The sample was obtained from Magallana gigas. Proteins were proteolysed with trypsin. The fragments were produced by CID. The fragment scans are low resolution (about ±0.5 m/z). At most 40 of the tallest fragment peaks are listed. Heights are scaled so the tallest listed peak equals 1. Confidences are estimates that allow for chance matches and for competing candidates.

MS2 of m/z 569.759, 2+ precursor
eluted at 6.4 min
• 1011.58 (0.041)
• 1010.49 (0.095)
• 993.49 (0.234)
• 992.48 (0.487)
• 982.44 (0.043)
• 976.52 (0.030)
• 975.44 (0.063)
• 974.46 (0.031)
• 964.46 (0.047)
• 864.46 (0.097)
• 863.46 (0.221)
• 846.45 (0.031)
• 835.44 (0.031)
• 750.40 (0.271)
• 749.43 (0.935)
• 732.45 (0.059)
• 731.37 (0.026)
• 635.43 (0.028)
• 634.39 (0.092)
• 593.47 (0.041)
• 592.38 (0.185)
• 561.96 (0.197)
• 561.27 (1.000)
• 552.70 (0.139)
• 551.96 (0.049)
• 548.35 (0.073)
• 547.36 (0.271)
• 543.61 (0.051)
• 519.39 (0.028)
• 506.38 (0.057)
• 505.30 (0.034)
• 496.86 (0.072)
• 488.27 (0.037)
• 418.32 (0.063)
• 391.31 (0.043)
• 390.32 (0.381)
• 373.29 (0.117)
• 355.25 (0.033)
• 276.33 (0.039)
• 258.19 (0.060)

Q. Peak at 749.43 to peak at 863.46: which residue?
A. The gap comes to 114.03. The residue that fits is asparagine (N), residue mass 114.04.

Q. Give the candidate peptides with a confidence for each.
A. RFNESDNEK [99%]

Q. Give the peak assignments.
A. y2-H2O at 258.19, y3-NH3 at 373.29, y3 or a3 at 390.32, b3 at 418.32, y4-NH3 at 488.27, y4 at 505.30, a4 at 519.39, b4 at 547.36, b4 M+1 at 548.35, y5 at 592.38, y5 M+1 at 593.47, b5 at 634.39, b5 M+1 at 635.43, b6-H2O at 731.37, b6-NH3 at 732.45, b6 at 749.43, b6 M+1 at 750.40, b7-NH3 at 846.45, b7 at 863.46, b7 M+1 at 864.46, b8-H2O at 974.46, b8-NH3 at 975.44, b8-NH3 M+1 at 976.52, y8 at 982.44, b8 at 992.48, b8 M+1 at 993.49

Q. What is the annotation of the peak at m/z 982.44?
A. m/z 982.44, ion y8, the last 8 residues (FNESDNEK), charge 1+.